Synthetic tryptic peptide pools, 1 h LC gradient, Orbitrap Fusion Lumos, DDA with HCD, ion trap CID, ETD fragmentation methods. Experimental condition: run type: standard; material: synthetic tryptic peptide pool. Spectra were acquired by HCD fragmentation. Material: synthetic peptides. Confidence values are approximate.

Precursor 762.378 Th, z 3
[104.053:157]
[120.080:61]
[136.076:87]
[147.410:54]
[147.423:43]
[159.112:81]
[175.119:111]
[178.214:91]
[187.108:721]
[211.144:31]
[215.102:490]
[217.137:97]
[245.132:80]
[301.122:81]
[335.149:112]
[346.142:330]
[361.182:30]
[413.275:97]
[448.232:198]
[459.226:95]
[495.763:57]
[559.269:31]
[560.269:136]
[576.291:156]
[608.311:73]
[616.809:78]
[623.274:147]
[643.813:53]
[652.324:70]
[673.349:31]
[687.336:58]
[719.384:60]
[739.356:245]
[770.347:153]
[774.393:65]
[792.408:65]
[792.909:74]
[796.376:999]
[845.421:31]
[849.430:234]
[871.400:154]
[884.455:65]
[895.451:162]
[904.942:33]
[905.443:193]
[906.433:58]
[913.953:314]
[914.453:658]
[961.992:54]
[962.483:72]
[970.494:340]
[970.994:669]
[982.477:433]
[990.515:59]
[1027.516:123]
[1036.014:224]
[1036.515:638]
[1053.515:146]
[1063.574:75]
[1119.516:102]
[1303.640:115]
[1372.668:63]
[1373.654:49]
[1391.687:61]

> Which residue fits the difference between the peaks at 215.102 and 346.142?
The residue matching the gap of 131.040 is methionine (M), residue mass 131.040.

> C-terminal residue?
R = arginine.

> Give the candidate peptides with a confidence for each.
{"DVMLENFRNLASVGYQLC[Carbamidomethyl]R": "confident, 99%"}

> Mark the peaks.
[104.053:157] [imm M]
[120.080:61] [imm F]
[136.076:87] [imm Y]
[147.410:54] [n/a]
[147.423:43] [n/a]
[159.112:81] [n/a]
[175.119:111] [y1]
[178.214:91] [n/a]
[187.108:721] [a2]
[211.144:31] [n/a]
[215.102:490] [b2]
[217.137:97] [int(ML-CO)]
[245.132:80] [int(ML)]
[301.122:81] [n/a]
[335.149:112] [y2]
[346.142:330] [b3]
[361.182:30] [n/a]
[413.275:97] [n/a]
[448.232:198] [y3]
[459.226:95] [b4]
[495.763:57] [n/a]
[559.269:31] [y4-NH3]
[560.269:136] [b9 2+]
[576.291:156] [y4]
[608.311:73] [n/a]
[616.809:78] [b10 2+]
[623.274:147] [n/a]
[643.813:53] [b11-NH3 2+]
[652.324:70] [b11 2+]
[673.349:31] [n/a]
[687.336:58] [n/a]
[719.384:60] [n/a]
[739.356:245] [y5]
[770.347:153] [n/a]
[774.393:65] [n/a]
[792.408:65] [y13 2+]
[792.909:74] [y13 2+ 13C]
[796.376:999] [y6]
[845.421:31] [n/a]
[849.430:234] [y14 2+]
[871.400:154] [n/a]
[884.455:65] [n/a]
[895.451:162] [y7]
[904.942:33] [y15-H2O 2+]
[905.443:193] [y15-NH3 2+]
[906.433:58] [n/a]
[913.953:314] [y15 2+]
[914.453:658] [y15 2+ 13C]
[961.992:54] [n/a]
[962.483:72] [n/a]
[970.494:340] [y16 2+]
[970.994:669] [y16 2+ 13C]
[982.477:433] [y8]
[990.515:59] [n/a]
[1027.516:123] [n/a]
[1036.014:224] [y17 2+]
[1036.515:638] [n/a]
[1053.515:146] [y9]
[1063.574:75] [n/a]
[1119.516:102] [b9]
[1303.640:115] [b11]
[1372.668:63] [b12-H2O]
[1373.654:49] [b12-NH3]
[1391.687:61] [n/a]

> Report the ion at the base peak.
The ion y6 accounts for m/z 796.376: the last 6 residues (GYQLCR), charge 1+.

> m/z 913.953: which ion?
That peak, m/z 913.953, is y15 2+: the last 15 residues (ENFRNLASVGYQLCR), charge 2+.

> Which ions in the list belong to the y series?
y1, y2, y3, y4, y5, y6, y7, y8, y9, y13, y14, y15, y16 and y17.